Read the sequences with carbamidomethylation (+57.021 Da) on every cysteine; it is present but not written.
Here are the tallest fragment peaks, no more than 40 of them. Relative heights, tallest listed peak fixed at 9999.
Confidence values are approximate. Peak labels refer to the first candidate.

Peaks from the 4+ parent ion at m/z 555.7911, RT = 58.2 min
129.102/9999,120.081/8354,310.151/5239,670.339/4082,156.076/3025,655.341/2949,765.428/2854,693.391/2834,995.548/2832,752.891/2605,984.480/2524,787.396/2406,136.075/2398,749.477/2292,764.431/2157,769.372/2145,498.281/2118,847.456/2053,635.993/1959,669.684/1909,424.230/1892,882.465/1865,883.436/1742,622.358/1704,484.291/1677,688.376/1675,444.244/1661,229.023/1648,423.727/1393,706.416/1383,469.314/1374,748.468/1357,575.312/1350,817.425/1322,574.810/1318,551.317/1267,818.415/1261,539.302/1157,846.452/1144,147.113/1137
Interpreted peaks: imm Y at 136.075 | y1 at 156.076 | y3 at 310.151
Putative IDs: {"KLTDIINNDHENVKYLPGH": "60%"}
Observed mass: 2219.135 Da

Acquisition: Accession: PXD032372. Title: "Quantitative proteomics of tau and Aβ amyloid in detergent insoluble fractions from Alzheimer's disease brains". This sample is of Homo sapiens origin. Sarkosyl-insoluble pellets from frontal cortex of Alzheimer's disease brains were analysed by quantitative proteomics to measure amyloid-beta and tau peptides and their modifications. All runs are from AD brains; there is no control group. Conditions of this sample: material: frontal cortex; clinical group: Alzheimer's disease. The digest was prepared with Lys-N. Fragmentation was carried out by HCD, with Orbitrap Eclipse as the instrument.